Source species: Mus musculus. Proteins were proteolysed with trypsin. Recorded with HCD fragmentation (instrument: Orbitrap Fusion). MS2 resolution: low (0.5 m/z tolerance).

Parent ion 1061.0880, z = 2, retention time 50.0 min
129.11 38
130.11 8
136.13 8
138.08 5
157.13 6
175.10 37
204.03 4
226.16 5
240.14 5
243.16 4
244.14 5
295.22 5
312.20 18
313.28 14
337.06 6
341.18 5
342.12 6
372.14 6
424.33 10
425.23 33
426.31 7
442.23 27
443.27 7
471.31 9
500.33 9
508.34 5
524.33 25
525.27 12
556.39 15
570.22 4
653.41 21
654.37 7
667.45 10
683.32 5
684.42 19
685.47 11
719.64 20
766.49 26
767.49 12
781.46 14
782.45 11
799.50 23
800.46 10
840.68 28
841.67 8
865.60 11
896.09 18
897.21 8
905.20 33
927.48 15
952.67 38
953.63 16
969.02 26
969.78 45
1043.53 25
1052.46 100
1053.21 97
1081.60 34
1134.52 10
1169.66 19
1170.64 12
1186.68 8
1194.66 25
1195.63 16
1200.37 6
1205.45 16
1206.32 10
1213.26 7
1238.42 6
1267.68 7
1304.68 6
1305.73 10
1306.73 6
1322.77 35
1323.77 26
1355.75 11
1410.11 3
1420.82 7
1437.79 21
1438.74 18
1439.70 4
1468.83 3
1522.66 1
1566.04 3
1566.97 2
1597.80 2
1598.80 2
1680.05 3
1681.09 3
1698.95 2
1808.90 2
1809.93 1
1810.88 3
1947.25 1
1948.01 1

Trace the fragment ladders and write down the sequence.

Since the precursor at m/z 1061.0880 has charge 2+, its neutral mass is 2120.161 Da.

y ions in order from the C-terminus, measured from water plus a proton (19.018):
y1 175.10: +156.08 = R
y2 312.20: +137.10 = H
y4 524.33: +212.13 = tentatively D + P, or L/I + V, order unknown
y5 653.41: +129.08 = E
y6 766.49: +113.08 = L/I
y7 865.60: +99.11 = V
y8 952.67: +87.07 = S
y9 1081.60: +128.93 = E
y10 1194.66: +113.06 = L/I
y11 1322.77: +128.11 = K/Q
y12 1437.79: +115.02 = D
MH+ - last y ion: 683.38 = a gap that this step does not resolve

Take a proton (1.007) as the start and read the b series from the N-terminus:
b(n) 313.28: +312.27 = tentatively R + R
b(n) 442.23: +128.95 = E
b(n) 556.39: +114.16 = N
b(n) 684.42: +128.03 = K/Q
b(n) 799.50: +115.08 = D
b(n) 927.48: +127.98 = K/Q
b(n) 1169.66: +242.18 = tentatively E + L/I, or K/Q + N, order unknown
b(n) 1355.75: +186.09 = tentatively W, or A + D, or E + G, or S + V, order unknown
b(n) 1468.83: +113.08 = L/I
b(n) 1597.80: +128.97 = E

Putting the steps together: <gap 312.27>EN(K/Q)D(K/Q)LESVLE<gap 212.13>HR. This is not a full sequence. Leu and Ile weigh the same, so both are written L.

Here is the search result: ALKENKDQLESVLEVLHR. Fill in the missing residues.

312.27: ALK, 312.216 by calculation
212.13: VL, 212.152 by calculation
Total: 2120.159 Da calculated, 2120.161 Da from the precursor.

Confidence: confident, 99%
What each peak is:
- 175.10: y1
- 312.20: y2
- 313.28: b3
- 424.33: b4-H2O
- 425.23: y3 or b4-NH3
- 442.23: b4
- 443.27: b4 isotope
- 524.33: y4
- 556.39: b5
- 653.41: y5
- 654.37: y5 isotope
- 667.45: b6-NH3
- 684.42: b6
- 719.64: y12^2
- 766.49: y6
- 767.49: y6 isotope
- 781.46: b7-H2O
- 799.50: b7
- 800.46: b7 isotope
- 840.68: y14^2
- 865.60: y7
- 896.09: y15-H2O^2
- 905.20: y15^2
- 927.48: b8
- 952.67: y8
- 953.63: y8 isotope
- 969.02: y16^2
- 1052.46: p-H2O^2
- 1081.60: y9
- 1169.66: b10
- 1170.64: b10 isotope
- 1194.66: y10
- 1195.63: y10 isotope
- 1304.68: y11-H2O
- 1305.73: y11-NH3
- 1306.73: y11-NH3 isotope
- 1322.77: y11
- 1323.77: y11 isotope
- 1355.75: b12
- 1420.82: y12-NH3
- 1437.79: y12
- 1438.74: y12 isotope
- 1468.83: b13
- 1597.80: b14